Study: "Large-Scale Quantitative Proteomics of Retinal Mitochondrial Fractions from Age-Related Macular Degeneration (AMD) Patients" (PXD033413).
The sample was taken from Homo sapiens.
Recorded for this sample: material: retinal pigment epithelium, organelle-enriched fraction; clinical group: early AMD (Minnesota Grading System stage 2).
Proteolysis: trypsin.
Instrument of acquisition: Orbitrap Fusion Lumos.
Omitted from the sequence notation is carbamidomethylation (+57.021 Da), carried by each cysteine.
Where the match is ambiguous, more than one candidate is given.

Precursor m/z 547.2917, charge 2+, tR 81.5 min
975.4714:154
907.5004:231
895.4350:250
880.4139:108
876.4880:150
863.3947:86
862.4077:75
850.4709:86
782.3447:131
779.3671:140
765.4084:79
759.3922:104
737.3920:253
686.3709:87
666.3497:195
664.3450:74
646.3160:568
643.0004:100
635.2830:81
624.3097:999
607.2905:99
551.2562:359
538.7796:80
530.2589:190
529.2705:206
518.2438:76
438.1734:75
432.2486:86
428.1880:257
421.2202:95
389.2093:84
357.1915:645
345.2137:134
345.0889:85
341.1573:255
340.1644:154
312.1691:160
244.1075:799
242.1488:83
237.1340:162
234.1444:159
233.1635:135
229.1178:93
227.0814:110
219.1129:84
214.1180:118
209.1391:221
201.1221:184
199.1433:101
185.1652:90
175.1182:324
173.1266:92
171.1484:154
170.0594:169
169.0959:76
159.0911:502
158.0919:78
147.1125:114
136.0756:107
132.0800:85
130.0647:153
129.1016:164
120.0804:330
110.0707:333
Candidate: WGLLPVSHNA
Est. probability: 99%
Mods: none
Monoisotopic mass: 1092.5716 Da
Mass error: -2.5 ppm
Matched intensity: 38%
Source protein: Beta-adducin (ADD2, P35612)
Protein positions: 241-250
Observed mass: 1092.569 Da
Peptide ends: one end was not made by the enzyme
Residues the ladder does not order: P5-V6, H8-A10
Peak labels: y6 (624.3097), b2 (244.1075), b3 (357.1915), W immonium (159.0911), H immonium (110.0707), y4 (428.1880), y3 (341.1573), y7 (737.3920), y9 (907.5004), internal PVSH (421.2202), y8 (850.4709), precursor-NH3++ (538.7796)